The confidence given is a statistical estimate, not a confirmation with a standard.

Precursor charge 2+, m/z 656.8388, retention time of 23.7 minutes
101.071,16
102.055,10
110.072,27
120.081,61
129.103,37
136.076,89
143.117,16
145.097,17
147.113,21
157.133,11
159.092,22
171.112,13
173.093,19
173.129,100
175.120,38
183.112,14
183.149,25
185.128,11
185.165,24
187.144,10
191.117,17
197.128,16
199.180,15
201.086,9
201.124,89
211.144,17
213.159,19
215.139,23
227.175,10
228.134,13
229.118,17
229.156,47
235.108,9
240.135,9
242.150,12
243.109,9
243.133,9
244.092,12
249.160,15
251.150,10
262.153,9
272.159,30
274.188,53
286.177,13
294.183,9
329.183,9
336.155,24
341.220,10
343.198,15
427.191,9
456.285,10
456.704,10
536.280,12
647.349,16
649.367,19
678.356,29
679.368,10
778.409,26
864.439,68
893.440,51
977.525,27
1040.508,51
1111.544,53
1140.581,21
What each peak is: [(175.120, "y1 +R"), (274.188, "y2 +V"), (536.280, "y4 +FD"), (649.367, "y5 +L"), (778.409, "y6 +E"), (893.440, "y7 +D"), (1040.508, "y8 +F"), (1111.544, "y9 +A"), (201.124, "b2 +SL"), (272.159, "b3 +A"), (183.112, "b2-H2O"), (173.129, "a2"), (102.055, "imm. E"), (120.081, "imm. F")]
Candidate sequences:
1. SLAFDELFDVR isolated at M+1 [90%]
Mods: none
Theoretical neutral mass: 1310.6507 Da
Matched intensity: 39%
Probable co-eluting peptide: TAYLWQEVFR (2+, m/z 656.84): b2 173.093, b3 336.155, y5 678.356, y6 864.439, y7 977.525, y8 1140.581

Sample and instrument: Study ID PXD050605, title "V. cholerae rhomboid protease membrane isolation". The sample material stems from Vibrio cholerae O1 biovar El Tor str. N16961. Membrane fractions of Vibrio cholerae wild type, a glpG deletion mutant and an rssP insertion mutant were compared by label-free proteomics. The aim was to find proteins that need the rhomboid proteases GlpG or RssP for membrane localization. Conditions of this sample: strain: N16961; material: membrane fraction; fraction: gel band 10. For digestion, trypsin was used. Instrument used: Orbitrap Fusion Lumos.